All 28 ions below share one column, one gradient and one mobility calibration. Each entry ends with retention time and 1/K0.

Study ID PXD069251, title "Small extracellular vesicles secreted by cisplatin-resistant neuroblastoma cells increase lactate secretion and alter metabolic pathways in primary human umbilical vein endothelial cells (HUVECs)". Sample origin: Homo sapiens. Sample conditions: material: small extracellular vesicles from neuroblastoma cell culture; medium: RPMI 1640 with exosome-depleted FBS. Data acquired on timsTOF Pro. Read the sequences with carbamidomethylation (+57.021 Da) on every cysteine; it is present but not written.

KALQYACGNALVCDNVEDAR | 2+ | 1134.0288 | 25.6 min | 1.194
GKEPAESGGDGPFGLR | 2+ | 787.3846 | 20.9 min | 1.005
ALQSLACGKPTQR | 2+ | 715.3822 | 13.0 min | 1.018
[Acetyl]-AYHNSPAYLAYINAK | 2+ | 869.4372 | 31.7 min | 1.100
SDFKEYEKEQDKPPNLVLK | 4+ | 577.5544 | 23.2 min | 0.883
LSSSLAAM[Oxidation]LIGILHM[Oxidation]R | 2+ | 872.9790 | 50.1 min | 1.189
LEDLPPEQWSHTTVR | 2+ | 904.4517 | 28.7 min | 1.097
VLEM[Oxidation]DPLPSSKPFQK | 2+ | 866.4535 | 25.2 min | 1.037
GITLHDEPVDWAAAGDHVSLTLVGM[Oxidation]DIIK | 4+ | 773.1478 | 48.5 min | 1.015
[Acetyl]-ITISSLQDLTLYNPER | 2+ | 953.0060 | 52.8 min | 1.138
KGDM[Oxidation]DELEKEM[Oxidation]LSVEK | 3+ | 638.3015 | 17.5 min | 0.878
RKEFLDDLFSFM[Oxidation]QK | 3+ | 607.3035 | 39.9 min | 0.826
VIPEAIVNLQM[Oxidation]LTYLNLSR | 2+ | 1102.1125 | 56.5 min | 1.305
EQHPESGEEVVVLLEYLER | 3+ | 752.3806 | 54.1 min | 1.002
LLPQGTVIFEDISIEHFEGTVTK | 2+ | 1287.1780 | 51.1 min | 1.409
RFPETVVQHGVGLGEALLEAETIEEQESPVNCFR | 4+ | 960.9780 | 54.5 min | 0.969
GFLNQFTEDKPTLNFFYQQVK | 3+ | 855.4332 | 49.5 min | 0.964
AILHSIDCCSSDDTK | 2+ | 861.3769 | 17.0 min | 1.070
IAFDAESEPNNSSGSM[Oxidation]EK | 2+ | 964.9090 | 19.5 min | 1.099
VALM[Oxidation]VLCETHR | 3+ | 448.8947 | 22.7 min | 0.740
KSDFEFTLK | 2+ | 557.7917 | 26.4 min | 0.851
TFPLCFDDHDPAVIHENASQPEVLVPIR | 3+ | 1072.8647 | 44.5 min | 1.074
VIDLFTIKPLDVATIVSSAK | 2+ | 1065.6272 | 56.4 min | 1.268
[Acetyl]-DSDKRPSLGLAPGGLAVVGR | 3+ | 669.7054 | 33.3 min | 0.873
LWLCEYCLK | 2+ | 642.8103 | 38.6 min | 0.951
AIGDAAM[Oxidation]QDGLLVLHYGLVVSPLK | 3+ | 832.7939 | 52.3 min | 1.070
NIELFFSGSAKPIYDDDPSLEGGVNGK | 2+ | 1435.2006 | 44.5 min | 1.372
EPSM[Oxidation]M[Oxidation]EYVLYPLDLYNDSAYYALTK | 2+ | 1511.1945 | 56.1 min | 1.401